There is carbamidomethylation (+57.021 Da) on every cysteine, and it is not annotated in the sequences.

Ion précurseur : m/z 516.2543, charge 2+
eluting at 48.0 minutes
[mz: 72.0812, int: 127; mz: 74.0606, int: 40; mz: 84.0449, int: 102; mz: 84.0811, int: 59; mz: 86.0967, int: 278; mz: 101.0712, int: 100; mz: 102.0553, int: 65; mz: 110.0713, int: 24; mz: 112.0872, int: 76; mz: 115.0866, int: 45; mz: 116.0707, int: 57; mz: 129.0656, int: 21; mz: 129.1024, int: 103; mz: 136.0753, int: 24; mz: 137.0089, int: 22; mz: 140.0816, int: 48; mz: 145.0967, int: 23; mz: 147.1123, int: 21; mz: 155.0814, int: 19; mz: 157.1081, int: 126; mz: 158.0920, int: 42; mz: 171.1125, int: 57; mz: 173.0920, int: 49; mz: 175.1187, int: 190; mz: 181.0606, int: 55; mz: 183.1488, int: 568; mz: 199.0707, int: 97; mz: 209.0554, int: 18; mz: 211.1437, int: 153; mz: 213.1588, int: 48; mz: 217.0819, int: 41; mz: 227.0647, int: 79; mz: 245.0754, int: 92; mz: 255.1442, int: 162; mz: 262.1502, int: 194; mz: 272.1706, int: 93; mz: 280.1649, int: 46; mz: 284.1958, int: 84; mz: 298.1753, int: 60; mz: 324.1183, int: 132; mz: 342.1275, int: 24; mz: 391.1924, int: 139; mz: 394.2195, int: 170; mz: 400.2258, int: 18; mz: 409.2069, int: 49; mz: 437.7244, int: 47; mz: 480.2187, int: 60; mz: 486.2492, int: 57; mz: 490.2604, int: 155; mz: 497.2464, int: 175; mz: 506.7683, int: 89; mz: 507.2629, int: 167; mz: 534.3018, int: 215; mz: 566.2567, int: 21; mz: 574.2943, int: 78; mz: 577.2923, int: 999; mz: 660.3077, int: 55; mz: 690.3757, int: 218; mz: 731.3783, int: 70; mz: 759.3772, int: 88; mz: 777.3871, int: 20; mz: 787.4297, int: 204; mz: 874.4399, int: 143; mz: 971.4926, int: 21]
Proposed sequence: EDPISVESR
ID confidence: confident
Next best: none
Mods: none; Chemical formula: C42H70N12O18; Theoretical neutral mass: 1030.4931 Da; Precursor error: +0.9 ppm; Cleavages seen: 7 of 8; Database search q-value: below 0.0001; Protein match: G protein-regulated inducer of neurite outgrowth 1 (GPRIN1, H9FPJ5); Position in protein: 463-471; Species: Macaca mulatta; Measured neutral mass: 1030.494 Da
Peak identities: {"imm. V": 72.0812, "imm. E-H2O": 84.0449, "imm. L/I": 86.0967, "a1": 102.0553, "imm. R-NH3": 112.0872, "y1-H2O": 157.1081, "y1-NH3": 158.0920, "y1": 175.1187, "int PI-CO": 183.1488, "int PI": 211.1437, "a2": 217.0819, "b2-H2O": 227.0647, "b2": 245.0754, "y2": 262.1502, "int PIS-H2O": 280.1649, "int PIS": 298.1753, "b3-H2O": 324.1183, "b3": 342.1275, "y3": 391.1924, "y7++": 394.2195, "y4": 490.2604, "y5": 577.2923, "y6": 690.3757, "y7": 787.4297}
Likely also present: RPAGDYVPR (2+, m/z 515.78): y2 272.1706, b5 497.2464, y4 534.3018, b6 660.3077, b7 759.3772, y7 777.3871, y8 874.4399

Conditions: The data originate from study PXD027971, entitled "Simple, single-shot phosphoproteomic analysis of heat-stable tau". The study's record names Macaca mulatta and Rattus norvegicus. The sample: material: dorsolateral prefrontal cortex; time: 7 years of age; age group: young; extract: heat-stable fraction, total lysate (unenriched). Protease used: trypsin. Mass spectrometer used: Q Exactive.